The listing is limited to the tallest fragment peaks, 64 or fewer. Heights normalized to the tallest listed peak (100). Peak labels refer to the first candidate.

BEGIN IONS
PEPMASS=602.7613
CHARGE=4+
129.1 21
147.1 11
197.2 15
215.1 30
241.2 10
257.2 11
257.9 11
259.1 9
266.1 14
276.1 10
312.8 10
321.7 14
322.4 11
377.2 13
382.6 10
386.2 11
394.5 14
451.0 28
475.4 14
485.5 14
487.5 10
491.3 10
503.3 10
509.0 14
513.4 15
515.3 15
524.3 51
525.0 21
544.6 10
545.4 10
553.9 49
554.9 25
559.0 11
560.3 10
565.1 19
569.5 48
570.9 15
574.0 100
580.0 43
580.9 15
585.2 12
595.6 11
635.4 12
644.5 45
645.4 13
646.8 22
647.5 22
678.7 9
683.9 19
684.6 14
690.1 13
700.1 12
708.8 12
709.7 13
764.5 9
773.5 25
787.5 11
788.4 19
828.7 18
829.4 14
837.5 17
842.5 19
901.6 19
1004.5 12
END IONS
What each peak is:
y4-H3PO4: 513.4
y9-H3PO4²⁺: 580.0
y10-H3PO4²⁺: 644.5
y12-H3PO4²⁺: 773.5
y13-H3PO4²⁺: 837.5
y14-H3PO4²⁺: 901.6
b4-H2O: 491.3
a2: 215.1
Interpretation: ELEHKQEEEEEEEERLS[Phospho]R [0.98]
Modified residues: phosphorylation on S17; Mass error: -0.6 ppm; Bonds covered: 0 of 17; Organism: Mus musculus

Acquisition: This sample is of Mus musculus origin. Instrument of acquisition: Orbitrap Fusion Lumos. Fragment masses are of low resolution, good to about 0.5 m/z.